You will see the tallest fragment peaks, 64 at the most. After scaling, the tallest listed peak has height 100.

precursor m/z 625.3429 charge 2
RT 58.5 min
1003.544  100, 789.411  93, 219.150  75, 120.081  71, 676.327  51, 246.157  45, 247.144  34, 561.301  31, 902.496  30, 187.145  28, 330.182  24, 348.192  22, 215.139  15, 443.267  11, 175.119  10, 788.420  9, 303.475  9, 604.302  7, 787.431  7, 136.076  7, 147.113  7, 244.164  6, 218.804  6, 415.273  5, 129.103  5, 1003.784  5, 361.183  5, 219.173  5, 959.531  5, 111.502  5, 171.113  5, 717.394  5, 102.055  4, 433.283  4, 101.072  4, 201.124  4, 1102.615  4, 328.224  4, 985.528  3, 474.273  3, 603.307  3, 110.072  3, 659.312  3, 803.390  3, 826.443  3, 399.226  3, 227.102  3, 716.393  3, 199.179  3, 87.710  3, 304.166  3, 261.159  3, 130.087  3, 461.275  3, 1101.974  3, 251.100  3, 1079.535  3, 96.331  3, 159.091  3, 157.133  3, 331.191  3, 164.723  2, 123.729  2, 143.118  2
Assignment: FVTILDSLDAR, almost certain
Mods: none
Molecular formula: C56H92N14O18
Theoretical neutral mass: 1248.6714 Da
Mass error: -0.1 ppm
Explained intensity: 80%
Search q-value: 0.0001
Neutral mass: 1248.671 Da
Order taken from the database: none
Fragment matches: 175.119 y(1), 246.157 y(2), 361.183 y(3), 474.273 y(4), 561.301 y(5), 676.327 y(6), 789.411 y(7), 902.496 y(8), 1003.544 y(9), 1102.615 y(10), 247.144 b(2), 348.192 b(3), 461.275 b(4), 985.528 y(9)-H2O, 330.182 b(3)-H2O, 443.267 b(4)-H2O, 219.150 a(2), 433.283 a(4), 187.145 int(TI-CO), 201.124 int(VT), 215.139 int(TI), 328.224 int(TIL), 120.081 imm F
Likely interfering peptide: VAVEVAEQFIALNGTSPK, 3+, precursor 625.01. Ions: 147.113 y(1), 171.113 b(2), 244.164 y(2), 399.226 b(4), 603.307 y(6), 716.393 y(7), 787.431 y(8)

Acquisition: The specimen is from Drosophila melanogaster. Sample conditions: material: cultured cells; medium: Schneider's Drosophila medium; time: 48 h. The sample was digested using trypsin. Instrument used: Q Exactive HF. Fragmentation used: HCD.